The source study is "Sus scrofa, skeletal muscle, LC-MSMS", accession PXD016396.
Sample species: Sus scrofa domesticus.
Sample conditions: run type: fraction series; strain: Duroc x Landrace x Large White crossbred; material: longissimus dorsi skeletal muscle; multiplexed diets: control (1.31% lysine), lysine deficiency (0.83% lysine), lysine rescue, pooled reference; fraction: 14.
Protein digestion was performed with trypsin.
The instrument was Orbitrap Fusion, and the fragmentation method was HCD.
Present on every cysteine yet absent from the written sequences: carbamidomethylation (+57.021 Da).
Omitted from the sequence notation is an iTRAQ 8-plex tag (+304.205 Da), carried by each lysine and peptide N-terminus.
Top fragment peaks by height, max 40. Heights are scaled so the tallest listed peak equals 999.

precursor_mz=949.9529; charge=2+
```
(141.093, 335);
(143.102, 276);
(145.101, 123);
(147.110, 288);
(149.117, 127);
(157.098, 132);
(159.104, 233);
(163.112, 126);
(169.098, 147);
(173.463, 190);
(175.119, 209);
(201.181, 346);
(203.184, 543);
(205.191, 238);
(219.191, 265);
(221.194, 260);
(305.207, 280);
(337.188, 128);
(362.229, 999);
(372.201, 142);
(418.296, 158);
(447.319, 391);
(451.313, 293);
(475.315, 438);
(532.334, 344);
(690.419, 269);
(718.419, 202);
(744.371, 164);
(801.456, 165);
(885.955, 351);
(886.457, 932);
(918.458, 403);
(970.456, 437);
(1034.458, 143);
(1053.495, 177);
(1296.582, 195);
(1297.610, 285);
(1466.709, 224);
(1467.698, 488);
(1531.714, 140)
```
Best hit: GIGWM(ox)PEGSVEM(ox)NR
Chance of being right: 90%
Modified residues: oxidation on M5 and oxidation on M12
Chemical formula: C73[13C]7H127N22[15N]O26S2
Theoretical neutral mass: 1897.8969 Da
Precursor error: -3.0 ppm
Bond coverage: 6 of 13
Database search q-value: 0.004
Neutral mass: 1897.891 Da
Order taken from the database: P6-N13
Identified fragments:
  175.119 y1
  362.229 b1
  372.201 y3-CH4SO
  447.319 a2
  475.315 b2
  532.334 b3
  690.419 a4
  718.419 b4
  801.456 b5-CH4SO
  970.456 y9-CH4SO
  1034.458 y9